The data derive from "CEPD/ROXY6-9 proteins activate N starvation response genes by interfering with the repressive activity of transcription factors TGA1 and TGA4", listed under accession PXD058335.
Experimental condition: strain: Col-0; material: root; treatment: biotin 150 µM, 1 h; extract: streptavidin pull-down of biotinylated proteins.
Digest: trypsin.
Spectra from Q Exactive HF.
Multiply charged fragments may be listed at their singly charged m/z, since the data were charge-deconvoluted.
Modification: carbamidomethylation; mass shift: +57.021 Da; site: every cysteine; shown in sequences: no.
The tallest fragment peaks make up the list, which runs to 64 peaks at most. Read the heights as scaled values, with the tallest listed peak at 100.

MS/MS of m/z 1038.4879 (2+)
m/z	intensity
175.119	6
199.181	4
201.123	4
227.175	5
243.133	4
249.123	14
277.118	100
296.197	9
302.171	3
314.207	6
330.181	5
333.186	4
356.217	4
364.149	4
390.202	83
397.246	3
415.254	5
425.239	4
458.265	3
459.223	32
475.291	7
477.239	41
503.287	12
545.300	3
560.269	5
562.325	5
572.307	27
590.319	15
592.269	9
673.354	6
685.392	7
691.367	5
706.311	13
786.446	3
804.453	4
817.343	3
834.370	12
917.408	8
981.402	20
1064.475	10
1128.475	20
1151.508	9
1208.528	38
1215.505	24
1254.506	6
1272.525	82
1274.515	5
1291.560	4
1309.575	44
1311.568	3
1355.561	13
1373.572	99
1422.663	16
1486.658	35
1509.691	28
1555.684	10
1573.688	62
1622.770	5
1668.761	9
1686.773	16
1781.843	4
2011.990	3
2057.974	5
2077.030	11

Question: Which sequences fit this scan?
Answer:
1. FEILSLTGSFM(+15.99)QNDSGGTR (secure)

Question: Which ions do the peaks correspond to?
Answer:
m/z 277.118: b2
m/z 1373.572: y13
m/z 390.202: b3
m/z 1272.525: y12
m/z 1573.688: y15
m/z 1309.575: y13-CH4SO
m/z 477.239: y5
m/z 1208.528: y12-CH4SO
m/z 1486.658: y14
m/z 1509.691: y15-CH4SO
m/z 572.307: b5-H2O
m/z 1215.505: y11
m/z 1128.475: y10
m/z 981.402: y9
m/z 1422.663: y14-CH4SO
m/z 1686.773: b15
m/z 590.319: b5
m/z 249.123: a2
m/z 1355.561: y13-H2O
m/z 706.311: y7
m/z 834.370: y8
m/z 503.287: b4
m/z 1555.684: y15-H2O
m/z 1064.475: y10-CH4SO
m/z 1668.761: b15-H2O
m/z 1151.508: y11-CH4SO
m/z 592.269: y6
m/z 296.197: internal ILS-H2O
m/z 917.408: y9-CH4SO
m/z 685.392: b6-H2O
m/z 475.291: a4
m/z 314.207: internal ILS
m/z 1254.506: y12-H2O
m/z 175.119: y1
m/z 1622.770: y16-CH4SO
m/z 562.325: a5
m/z 415.254: internal LSLT
m/z 227.175: internal IL
m/z 201.123: internal LS
m/z 804.453: b7
m/z 199.181: internal IL-CO
m/z 1781.843: y17-H2O
m/z 356.217: internal EIL
m/z 333.186: y3
m/z 243.133: internal EI
m/z 302.171: internal SLT
m/z 786.446: b7-H2O
m/z 817.343: y8-NH3

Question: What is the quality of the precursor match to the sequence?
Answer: The error is -0.8 ppm, given a calculated m/z of 1038.4888.